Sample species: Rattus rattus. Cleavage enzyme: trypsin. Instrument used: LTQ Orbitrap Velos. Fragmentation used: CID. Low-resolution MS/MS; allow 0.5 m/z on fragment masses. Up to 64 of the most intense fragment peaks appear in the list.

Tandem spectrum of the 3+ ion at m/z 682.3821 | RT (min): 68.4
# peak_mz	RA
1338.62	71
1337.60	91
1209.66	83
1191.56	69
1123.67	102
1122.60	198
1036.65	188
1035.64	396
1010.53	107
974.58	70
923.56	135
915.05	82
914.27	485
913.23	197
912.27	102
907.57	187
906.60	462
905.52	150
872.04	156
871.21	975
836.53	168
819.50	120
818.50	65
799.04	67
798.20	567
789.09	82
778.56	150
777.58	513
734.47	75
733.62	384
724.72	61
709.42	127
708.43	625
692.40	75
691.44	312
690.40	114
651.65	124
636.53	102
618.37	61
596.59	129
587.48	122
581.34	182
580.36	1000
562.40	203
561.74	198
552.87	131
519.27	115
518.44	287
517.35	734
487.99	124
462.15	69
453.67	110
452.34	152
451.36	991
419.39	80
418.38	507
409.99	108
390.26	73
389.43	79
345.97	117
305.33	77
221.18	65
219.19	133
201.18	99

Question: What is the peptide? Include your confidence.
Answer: (+304.21)-IVFLEESSQQEK(+304.21), probability 99%

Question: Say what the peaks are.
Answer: 389.43 (b4^2), 418.38 (b1), 419.39 (b1 13C), 451.36 (y1), 452.34 (y1 13C), 462.15 (y5^2), 517.35 (b2), 552.87 (b7-H2O^2), 580.36 (y2), 581.34 (y2 13C), 596.59 (b8-H2O^2), 636.53 (a3), 690.40 (y3-H2O), 691.44 (y9^2), 708.43 (y3), 709.42 (y3 13C), 733.62 (b10^2), 777.58 (b4), 778.56 (b4 13C), 789.09 (b11-H2O^2), 798.20 (b11^2), 818.50 (y4-H2O), 819.50 (y4-NH3), 836.53 (y4), 905.52 (y5-H2O), 906.60 (b5), 907.57 (b5 13C), 923.56 (y5), 1010.53 (y6), 1035.64 (b6), 1036.65 (b6 13C), 1122.60 (b7 or y7-NH3), 1209.66 (b8)